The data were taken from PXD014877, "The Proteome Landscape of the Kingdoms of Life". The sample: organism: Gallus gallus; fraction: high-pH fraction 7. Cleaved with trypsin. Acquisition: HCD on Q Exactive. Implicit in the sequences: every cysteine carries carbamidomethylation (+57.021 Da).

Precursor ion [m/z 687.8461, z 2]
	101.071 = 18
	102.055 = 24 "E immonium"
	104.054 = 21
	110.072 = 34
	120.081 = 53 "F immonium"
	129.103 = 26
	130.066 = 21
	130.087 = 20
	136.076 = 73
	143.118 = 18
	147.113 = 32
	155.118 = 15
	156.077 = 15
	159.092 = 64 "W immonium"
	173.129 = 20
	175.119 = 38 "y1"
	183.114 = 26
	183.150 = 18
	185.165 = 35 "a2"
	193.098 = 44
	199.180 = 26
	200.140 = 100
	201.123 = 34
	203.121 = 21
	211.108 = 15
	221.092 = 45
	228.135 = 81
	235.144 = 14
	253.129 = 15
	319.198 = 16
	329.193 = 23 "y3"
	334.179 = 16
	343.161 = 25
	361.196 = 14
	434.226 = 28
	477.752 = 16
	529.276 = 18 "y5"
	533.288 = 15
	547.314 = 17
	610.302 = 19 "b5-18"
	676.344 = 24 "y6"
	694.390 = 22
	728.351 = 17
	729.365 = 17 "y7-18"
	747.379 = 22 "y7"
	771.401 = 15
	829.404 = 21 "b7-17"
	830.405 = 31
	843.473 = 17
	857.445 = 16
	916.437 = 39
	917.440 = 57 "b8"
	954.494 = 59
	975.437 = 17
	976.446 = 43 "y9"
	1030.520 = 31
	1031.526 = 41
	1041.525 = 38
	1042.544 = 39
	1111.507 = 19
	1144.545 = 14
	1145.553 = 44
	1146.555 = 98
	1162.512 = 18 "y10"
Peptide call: VLWDNAFAEPGR [confident]
PTMs: none | Calculated mass: 1373.6728 Da | Matched intensity: 25% | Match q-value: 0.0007 | Neutral mass: 1373.678 Da | Termini: one end was not made by the enzyme